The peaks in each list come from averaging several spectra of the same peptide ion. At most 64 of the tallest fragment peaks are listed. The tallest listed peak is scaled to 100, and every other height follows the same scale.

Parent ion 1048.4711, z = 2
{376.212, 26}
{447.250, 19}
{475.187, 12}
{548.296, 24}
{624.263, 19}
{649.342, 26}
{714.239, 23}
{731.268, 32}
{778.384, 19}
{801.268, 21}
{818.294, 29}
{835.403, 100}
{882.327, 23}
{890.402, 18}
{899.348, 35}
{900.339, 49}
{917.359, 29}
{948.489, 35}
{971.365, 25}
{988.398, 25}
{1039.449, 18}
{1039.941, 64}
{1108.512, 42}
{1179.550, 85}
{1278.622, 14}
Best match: SDNWNNSVAC(cam)IGETTASAAK
ID confidence: 99%
Modified residues: carbamidomethylation on C10 | Formula: C85H134N26O34S | Calculated mass: 2094.9276 Da
Assigned peaks:
- y4, 376.212
- y5, 447.250
- y6, 548.296
- y7, 649.342
- b6-17, 714.239
- b6, 731.268
- y8, 778.384
- b7-17, 801.268
- b7, 818.294
- y9, 835.403
- y17^2+, 890.402
- b8-18, 899.348
- b8-17, 900.339
- b8, 917.359
- y10, 948.489
- b9-17, 971.365
- b9, 988.398
- prec-18^2+, 1039.449
- prec-17^2+, 1039.941
- y11, 1108.512
- y12, 1179.550
- y13, 1278.622

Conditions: The sample derives from Zea mays. Fragmentation technique: CID.